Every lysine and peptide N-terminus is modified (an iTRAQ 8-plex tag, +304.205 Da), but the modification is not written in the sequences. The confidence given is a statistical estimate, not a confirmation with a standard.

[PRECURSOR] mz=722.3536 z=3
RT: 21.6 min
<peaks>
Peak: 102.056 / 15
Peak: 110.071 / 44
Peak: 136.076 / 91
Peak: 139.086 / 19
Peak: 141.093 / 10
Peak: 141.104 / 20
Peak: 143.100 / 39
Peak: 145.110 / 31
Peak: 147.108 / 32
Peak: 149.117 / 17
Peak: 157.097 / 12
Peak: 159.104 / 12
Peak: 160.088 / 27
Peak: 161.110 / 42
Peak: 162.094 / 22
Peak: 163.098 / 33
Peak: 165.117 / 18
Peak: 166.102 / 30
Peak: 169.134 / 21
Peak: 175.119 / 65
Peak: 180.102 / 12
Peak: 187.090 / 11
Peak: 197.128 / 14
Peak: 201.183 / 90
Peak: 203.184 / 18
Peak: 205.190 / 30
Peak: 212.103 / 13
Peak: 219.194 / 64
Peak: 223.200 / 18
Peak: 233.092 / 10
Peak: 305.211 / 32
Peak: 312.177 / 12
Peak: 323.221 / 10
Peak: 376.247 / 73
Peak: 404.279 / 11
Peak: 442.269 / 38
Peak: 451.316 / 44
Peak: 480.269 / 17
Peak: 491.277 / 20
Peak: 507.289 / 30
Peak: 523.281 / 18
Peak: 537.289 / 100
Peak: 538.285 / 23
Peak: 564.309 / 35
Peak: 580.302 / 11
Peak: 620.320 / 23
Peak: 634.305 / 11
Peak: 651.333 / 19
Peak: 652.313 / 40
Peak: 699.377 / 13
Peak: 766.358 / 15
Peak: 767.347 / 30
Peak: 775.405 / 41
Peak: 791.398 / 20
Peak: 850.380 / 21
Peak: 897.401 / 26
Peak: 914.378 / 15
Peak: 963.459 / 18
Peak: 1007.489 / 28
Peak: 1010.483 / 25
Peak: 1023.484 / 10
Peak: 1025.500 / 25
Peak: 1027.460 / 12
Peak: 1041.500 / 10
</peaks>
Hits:
1. AMGPNYSIIM(ox)DN(deam)GPAHR, probability 0.98
PTMs: oxidation on M10 and deamidation on N12
Calculated monoisotopic mass: 2164.0348 Da
Error: +1.9 ppm
Explained intensity: 42%
Peak annotations: imm. H (110.071), imm. Y (136.076), y1 (175.119), intact tag (305.211), y2 (312.177), b1 (376.247), y4 (480.269), b2 (507.289), y5 (537.289), b3 (564.309), y6 (652.313), y7 (767.347), b5 (775.405), y8-CH4SO (850.380), y8 (914.378), y9-CH4SO (963.459), b7-H2O (1007.489), b7 (1025.500), y9 (1027.460)

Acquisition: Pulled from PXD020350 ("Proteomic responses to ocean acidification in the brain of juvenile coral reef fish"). Taxon: Acanthochromis polyacanthus. Whole brain proteins from AllPrep flow-through, acetone precipitated, urea lysis, trypsin digestion, Sep-Pak desalting, iTRAQ 8-plex labelling of pooled samples, SCX fractionation into 15 fractions, nanoLC-MS/MS on Q Exactive HF, positive mode, top-10 HCD, three technical replicates. Recorded for this sample: material: whole brain; time: juvenile, 5 weeks old; extract: protein, tryptic peptides, SCX fractionated; mixed channels: control and elevated CO2 (short-term, long-term, inter-generational) for sensitive and tolerant parental phenotypes. Protease used: trypsin. What were the spectra measured on? Q Exactive HF.